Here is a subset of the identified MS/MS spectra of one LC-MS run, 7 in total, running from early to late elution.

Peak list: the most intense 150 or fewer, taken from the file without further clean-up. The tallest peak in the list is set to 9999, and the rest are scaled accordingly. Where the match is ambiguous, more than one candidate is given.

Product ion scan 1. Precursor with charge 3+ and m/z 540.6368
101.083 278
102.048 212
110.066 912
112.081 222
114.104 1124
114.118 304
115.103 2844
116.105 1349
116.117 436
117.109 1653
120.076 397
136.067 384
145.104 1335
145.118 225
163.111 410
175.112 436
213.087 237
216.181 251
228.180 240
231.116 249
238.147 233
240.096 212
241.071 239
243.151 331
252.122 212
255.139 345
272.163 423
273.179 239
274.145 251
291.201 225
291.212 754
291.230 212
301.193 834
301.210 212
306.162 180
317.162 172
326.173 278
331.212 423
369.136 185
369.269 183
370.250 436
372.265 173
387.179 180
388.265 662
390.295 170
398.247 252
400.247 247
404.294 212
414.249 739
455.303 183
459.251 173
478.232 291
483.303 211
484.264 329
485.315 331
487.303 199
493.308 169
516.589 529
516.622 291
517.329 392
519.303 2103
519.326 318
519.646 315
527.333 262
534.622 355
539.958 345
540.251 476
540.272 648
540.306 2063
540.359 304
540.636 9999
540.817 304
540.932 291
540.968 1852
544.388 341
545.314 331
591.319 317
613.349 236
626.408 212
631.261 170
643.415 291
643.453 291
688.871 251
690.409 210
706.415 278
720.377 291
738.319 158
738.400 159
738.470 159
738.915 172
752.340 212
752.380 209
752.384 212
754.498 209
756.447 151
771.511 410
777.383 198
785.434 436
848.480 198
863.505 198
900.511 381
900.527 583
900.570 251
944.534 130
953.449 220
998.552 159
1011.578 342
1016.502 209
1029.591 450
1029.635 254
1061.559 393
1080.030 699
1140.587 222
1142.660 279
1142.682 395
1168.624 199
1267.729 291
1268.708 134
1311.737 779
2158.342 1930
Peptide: [+144.1021]-VSM[+15.9949]LEEQVK[+144.1021]PR
Probability correct: 0.90
Close rivals: n/a
Explained peaks:
- tag reporter, 114.104
- tag reporter, 114.118
- tag reporter, 115.103
- tag reporter, 116.105
- tag reporter, 116.117
- tag reporter, 117.109
- a1, 216.181
- b2, 331.212
- b3-CH4SO, 414.249
- y3-NH3, 527.333
- b4, 591.319
- y4-NH3, 626.408
- y10++, 688.871
- b5, 720.377
- y5, 771.511
- y6, 900.527
- y7-H2O, 1011.578
- y7, 1029.591
- y8, 1142.660

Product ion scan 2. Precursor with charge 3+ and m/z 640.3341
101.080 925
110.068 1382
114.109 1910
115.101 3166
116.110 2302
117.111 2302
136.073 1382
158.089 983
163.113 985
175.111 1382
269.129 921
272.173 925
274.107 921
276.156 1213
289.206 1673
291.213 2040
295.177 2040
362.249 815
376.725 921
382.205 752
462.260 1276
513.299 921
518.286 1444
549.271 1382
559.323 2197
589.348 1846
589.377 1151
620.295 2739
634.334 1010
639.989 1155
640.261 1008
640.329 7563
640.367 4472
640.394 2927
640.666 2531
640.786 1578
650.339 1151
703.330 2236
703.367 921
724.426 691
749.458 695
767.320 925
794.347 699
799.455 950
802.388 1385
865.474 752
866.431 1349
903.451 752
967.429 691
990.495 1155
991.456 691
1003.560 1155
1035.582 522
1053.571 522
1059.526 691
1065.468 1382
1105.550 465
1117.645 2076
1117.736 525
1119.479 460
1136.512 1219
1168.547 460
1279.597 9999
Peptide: [+144.1021]-K[+144.1021]GDYLSTVM[+15.9949]ASGETR
Probability correct: 0.90
Close rivals: n/a
Explained peaks:
- tag reporter, 114.109
- tag reporter, 116.110
- tag reporter, 117.111
- immonium Y, 136.073
- y1-NH3, 158.089
- b3++, 295.177
- b7-H2O++, 518.286
- b3, 589.348
- y6, 620.295
- b9++, 650.339
- y7-CH4SO, 703.330
- y7, 767.320
- y9, 967.429
- b7, 1053.571

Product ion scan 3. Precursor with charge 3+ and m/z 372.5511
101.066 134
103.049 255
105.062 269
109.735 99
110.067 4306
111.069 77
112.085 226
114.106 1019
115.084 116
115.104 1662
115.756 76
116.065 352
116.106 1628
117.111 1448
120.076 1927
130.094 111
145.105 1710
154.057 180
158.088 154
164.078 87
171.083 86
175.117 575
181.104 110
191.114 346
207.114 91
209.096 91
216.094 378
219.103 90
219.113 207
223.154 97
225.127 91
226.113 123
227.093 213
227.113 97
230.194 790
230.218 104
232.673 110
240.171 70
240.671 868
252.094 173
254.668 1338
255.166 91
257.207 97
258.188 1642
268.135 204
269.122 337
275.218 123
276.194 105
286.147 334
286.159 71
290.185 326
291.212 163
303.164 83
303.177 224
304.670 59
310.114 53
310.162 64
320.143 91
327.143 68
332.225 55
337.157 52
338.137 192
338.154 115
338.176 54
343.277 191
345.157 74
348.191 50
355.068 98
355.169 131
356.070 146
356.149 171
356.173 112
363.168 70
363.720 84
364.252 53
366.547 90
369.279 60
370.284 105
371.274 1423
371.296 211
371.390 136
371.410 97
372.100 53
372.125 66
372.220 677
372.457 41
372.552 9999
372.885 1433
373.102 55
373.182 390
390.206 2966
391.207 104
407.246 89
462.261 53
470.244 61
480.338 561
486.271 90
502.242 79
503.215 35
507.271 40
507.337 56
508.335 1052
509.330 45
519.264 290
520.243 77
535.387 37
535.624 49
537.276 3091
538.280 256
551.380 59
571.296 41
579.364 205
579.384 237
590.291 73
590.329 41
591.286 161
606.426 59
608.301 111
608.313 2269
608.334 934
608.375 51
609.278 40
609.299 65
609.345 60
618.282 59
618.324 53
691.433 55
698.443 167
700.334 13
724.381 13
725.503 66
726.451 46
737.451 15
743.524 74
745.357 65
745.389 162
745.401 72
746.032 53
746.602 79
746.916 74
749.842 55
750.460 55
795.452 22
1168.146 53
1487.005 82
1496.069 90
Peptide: [+144.1021]-LIHAFSQR
Probability correct: 0.99
Close rivals: n/a
Explained peaks:
- immonium R-NH3, 112.085
- tag reporter, 114.106
- tag reporter, 115.104
- tag reporter, 116.106
- tag reporter, 117.111
- y1-NH3, 158.088
- y1, 175.117
- a1, 230.194
- b3++, 254.668
- b1, 258.188
- y2-NH3, 286.147
- b4++, 290.185
- y2, 303.177
- a2, 343.277
- b5++, 363.720
- p-H2O+++, 366.547
- p+++, 372.552
- p+++ M+1, 372.885
- y3, 390.206
- y3 M+1, 391.207
- b6++, 407.246
- b7-H2O++, 462.261
- a3, 480.338
- b3, 508.335
- y4-H2O, 519.264
- y4-NH3, 520.243
- y4, 537.276
- y4 M+1, 538.280
- b4, 579.364
- y5-H2O, 590.291
- y5-NH3, 591.286
- y5, 608.313
- y6, 745.357
- b6-H2O, 795.452

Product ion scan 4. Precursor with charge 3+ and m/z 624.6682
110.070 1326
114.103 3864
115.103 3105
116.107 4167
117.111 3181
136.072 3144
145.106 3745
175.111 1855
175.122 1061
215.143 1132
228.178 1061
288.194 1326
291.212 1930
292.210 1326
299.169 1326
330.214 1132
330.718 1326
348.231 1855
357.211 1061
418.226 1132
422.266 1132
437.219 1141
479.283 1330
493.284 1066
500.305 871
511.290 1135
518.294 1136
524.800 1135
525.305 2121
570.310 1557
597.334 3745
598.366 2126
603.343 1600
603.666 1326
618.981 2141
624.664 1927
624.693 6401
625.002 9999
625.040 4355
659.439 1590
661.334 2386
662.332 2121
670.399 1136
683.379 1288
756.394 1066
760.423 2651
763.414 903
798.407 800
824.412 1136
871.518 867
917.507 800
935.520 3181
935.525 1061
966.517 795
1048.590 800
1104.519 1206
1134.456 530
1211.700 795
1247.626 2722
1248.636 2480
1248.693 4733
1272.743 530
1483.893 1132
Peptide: [+144.1021]-K[+144.1021]LEM[+15.9949]ELYPM[+15.9949]EIR
Probability correct: 0.90
Close rivals: n/a
Explained peaks:
- tag reporter, 114.103
- tag reporter, 115.103
- tag reporter, 116.107
- tag reporter, 117.111
- y1, 175.122
- b3++, 330.214
- b6++, 524.800
- b7-H2O++, 597.334
- p-NH3+++, 618.981
- b3, 659.439
- y5, 661.334
- y6, 824.412
- b5-CH4SO, 871.518
- b5-H2O, 917.507
- b5, 935.520
- b6, 1048.590

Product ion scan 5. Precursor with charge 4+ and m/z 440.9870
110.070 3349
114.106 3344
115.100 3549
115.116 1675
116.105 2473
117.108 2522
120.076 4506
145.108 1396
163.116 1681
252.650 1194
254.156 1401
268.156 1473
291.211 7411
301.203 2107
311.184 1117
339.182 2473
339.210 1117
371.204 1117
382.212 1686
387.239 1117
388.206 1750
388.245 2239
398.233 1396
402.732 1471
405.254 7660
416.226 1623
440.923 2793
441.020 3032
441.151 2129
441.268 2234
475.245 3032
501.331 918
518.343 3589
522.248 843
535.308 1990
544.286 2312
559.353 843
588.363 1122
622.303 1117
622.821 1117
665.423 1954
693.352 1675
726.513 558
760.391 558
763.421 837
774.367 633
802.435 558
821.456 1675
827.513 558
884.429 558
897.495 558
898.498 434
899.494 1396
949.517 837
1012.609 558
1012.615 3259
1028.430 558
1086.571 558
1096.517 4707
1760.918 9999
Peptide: [+144.1021]-GHPVIDADM[+15.9949]FLNK[+144.1021]
Probability correct: 0.99
Close rivals: n/a
Explained peaks:
- immonium H, 110.070
- tag reporter, 114.106
- tag reporter, 115.116
- tag reporter, 116.105
- tag reporter, 117.108
- cleaved tag, 145.108
- b4++, 268.156
- y1, 291.211
- b2, 339.182
- b6++, 382.212
- y2, 405.254
- b8++, 475.245
- y3, 518.343
- b4, 535.308
- b10++, 622.303
- y4, 665.423
- b6, 763.421
- b9, 1096.517
- p, 1760.918

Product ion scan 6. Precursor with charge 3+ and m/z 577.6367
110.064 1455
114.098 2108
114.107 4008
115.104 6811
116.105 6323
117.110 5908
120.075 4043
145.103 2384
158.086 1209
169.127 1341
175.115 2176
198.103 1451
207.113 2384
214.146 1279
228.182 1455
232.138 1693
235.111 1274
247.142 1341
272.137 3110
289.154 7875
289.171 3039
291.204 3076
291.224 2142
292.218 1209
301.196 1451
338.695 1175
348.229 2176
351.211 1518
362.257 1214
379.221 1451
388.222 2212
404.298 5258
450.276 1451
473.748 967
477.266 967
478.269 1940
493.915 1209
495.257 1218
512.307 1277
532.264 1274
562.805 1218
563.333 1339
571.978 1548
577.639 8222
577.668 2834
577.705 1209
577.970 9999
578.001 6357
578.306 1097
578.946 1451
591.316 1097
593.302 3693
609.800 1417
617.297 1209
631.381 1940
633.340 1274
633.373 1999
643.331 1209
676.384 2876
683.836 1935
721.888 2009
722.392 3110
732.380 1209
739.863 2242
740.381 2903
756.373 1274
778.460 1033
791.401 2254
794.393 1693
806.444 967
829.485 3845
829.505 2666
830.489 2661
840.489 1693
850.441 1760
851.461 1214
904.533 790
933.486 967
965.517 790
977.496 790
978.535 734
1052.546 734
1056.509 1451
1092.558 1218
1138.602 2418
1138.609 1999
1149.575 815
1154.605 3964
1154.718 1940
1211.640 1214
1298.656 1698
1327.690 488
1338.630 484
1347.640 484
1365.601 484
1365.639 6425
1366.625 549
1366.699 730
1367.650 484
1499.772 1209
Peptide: [+144.1021]-SFVDSFLDK[+144.1021]DNR
Probability correct: 0.99
Close rivals: n/a
Explained peaks:
- tag reporter, 114.107
- tag reporter, 115.104
- tag reporter, 116.105
- tag reporter, 117.110
- b1, 232.138
- y2-NH3, 272.137
- y4++, 338.695
- a2, 351.211
- a3, 450.276
- b3, 478.269
- b4, 593.302
- y4, 676.384
- b10++, 721.888
- b10++ M+1, 722.392
- y5, 791.401
- y8, 1138.602
- b9, 1327.690
- y11, 1499.772

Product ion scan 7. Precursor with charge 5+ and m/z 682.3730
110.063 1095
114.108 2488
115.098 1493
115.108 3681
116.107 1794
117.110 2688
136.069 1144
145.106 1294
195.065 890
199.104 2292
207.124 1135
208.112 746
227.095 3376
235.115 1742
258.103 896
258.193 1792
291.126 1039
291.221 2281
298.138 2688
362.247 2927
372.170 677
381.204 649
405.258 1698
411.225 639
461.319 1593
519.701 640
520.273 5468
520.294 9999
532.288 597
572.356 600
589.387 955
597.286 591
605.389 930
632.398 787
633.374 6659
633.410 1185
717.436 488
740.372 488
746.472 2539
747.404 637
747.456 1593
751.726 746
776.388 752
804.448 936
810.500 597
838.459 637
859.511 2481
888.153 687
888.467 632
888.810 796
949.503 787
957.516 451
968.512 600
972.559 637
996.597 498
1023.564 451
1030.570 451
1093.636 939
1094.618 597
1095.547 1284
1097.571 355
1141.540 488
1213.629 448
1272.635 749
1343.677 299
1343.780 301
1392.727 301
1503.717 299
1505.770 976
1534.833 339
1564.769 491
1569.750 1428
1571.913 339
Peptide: [+144.1021]-LFDLLPEAIQEQLM[+15.9949]LERDPHGNVQVAK[+144.1021]
Probability correct: 0.90
Close rivals: n/a
Explained peaks:
- tag reporter, 114.108
- tag reporter, 115.108
- tag reporter, 116.107
- tag reporter, 117.110
- b1, 258.193
- y1, 291.221
- y2, 362.247
- b2, 405.258
- int LPEA, 411.225
- y3, 461.319
- b3, 520.294
- y4-NH3, 572.356
- y4, 589.387
- b4, 633.374
- b5, 746.472
- y12++, 747.404
- y7, 859.511
- b7, 972.559
- y9, 1093.636

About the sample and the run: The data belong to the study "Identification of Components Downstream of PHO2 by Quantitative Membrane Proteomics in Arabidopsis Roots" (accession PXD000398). Material from Arabidopsis thaliana was analysed. Conditions of this sample: material: root; fraction: SCX fraction 48. Proteins were digested with trypsin. The measurements were made on TripleTOF 5600.